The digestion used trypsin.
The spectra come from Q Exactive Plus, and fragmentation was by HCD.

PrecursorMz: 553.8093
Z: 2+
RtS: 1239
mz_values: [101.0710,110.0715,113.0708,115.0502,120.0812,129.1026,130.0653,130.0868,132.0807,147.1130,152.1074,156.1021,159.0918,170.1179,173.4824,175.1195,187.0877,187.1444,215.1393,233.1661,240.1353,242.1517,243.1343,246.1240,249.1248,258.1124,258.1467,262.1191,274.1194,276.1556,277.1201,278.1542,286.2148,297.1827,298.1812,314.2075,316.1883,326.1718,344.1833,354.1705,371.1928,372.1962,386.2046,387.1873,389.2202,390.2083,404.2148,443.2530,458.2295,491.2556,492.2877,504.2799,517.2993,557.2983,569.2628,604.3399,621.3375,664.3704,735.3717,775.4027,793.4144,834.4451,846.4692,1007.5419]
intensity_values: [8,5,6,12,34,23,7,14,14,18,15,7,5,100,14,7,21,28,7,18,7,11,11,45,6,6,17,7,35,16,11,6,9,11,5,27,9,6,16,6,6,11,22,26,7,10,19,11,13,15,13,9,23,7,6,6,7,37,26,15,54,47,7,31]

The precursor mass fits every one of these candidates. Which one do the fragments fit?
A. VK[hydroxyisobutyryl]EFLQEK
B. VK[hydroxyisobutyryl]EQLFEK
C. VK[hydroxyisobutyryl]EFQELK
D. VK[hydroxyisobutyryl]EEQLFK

It's A: VK[hydroxyisobutyryl]EFLQEK. Totals of matched b and y ions: 10 for A, 8 for B, 8 for C and 7 for D.

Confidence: 90%
Fragment matches: y1 147.1130 | y2 276.1556 | y3 404.2148 | y4 517.2993 | y5 664.3704 | y6 793.4144 | y7 1007.5419 | y7++ 504.2799 | b2 314.2075 | b3 443.2530 | y1-H2O 129.1026 | y1-NH3 130.0868 | y2-H2O 258.1467 | y3-H2O 386.2046 | y3-NH3 387.1873 | y6-H2O 775.4027 | b2-NH3 297.1827 | a2 286.2148 | internal-LQE 371.1928 | internal-FLQ 389.2202 | internal-K[hydroxyisobutyryl]EFL 604.3399 | Imm-Q 101.0710 | Imm-F 120.0812